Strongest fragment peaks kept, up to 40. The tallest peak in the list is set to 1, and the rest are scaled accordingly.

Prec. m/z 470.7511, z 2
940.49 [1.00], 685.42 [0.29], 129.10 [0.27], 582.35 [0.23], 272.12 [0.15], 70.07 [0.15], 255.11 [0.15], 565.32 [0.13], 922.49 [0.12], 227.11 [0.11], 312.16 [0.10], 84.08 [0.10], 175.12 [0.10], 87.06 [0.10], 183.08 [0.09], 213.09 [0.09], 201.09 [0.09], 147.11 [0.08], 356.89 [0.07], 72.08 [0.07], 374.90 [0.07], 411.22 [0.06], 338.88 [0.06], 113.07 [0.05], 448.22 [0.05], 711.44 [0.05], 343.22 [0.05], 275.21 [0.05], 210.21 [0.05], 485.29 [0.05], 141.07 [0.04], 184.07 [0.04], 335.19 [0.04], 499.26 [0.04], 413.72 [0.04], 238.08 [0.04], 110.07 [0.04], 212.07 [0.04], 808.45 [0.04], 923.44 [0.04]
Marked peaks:
mz,ion
940.49,parent
582.35,y5
272.12,b3
70.07,immonium P
565.32,y5-NH3
175.12,y1
183.08,b2-H2O
201.09,b2
485.29,y4
335.19,y6²⁺
First choice: [+42.0106]-SAASPPGRR
How sure: firm
Competing matches: nothing close
Elemental formula: C38H65N15O13 | Calculated monoisotopic mass: 939.4886 Da | Precursor error: -1.0 ppm | Intensity explained: 46% | Backbone bonds with an ion: 5 of 8 | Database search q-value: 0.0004 | Source protein: HPP family protein (Modular protein) (NVIE_028670, A0A060HVR2) | Residues whose order the peaks leave open: S1-A2, P6-R8

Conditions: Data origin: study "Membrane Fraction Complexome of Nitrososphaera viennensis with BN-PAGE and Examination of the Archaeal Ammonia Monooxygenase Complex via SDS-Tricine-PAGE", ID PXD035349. Sample origin: Nitrososphaera viennensis EN76. Sample details: strain: EN76; material: membrane fraction; medium: freshwater medium with ammonium chloride and pyruvate; setting: continuous bioreactor culture; extract: n-dodecyl-beta-D-maltoside solubilised membrane proteins, gel bands. The peptides come from proteins digested with trypsin. Acquired on Q Exactive HF. Where isotope peaks gave a fragment's charge, it was converted to its singly charged m/z.